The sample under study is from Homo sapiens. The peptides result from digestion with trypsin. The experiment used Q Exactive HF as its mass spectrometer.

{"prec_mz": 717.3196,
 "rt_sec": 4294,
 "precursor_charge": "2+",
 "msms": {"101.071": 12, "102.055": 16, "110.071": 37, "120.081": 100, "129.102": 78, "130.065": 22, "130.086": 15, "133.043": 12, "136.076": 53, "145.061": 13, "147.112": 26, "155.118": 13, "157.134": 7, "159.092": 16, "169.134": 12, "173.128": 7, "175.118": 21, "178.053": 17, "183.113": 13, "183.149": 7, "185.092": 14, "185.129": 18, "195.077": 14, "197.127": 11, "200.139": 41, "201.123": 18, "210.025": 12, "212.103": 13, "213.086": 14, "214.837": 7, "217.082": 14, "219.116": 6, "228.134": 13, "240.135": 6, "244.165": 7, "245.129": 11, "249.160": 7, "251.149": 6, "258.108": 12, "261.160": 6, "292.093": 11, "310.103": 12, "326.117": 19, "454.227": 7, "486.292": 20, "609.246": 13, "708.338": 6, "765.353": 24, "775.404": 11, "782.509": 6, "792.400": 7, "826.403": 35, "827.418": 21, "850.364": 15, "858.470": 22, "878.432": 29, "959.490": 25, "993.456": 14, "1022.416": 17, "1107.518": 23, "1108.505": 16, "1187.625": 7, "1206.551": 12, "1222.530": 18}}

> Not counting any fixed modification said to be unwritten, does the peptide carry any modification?
Yes, this peptide carries carbamidomethylation on C10.

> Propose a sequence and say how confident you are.
NPDNDIRPWC(+57.02)F (99%)

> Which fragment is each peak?
imm F: 120.081
imm C(cam): 133.043
imm W: 159.092
b2-17: 195.077
b2: 212.103
b3-17: 310.103
y2: 326.117
y4: 609.246
y5: 765.353
y6: 878.432
y7: 993.456
y8: 1107.518
b9: 1108.505
y9: 1222.530

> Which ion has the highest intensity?
Ion: imm F. m/z: 120.081. Corresponds to the immonium ion of phenylalanine.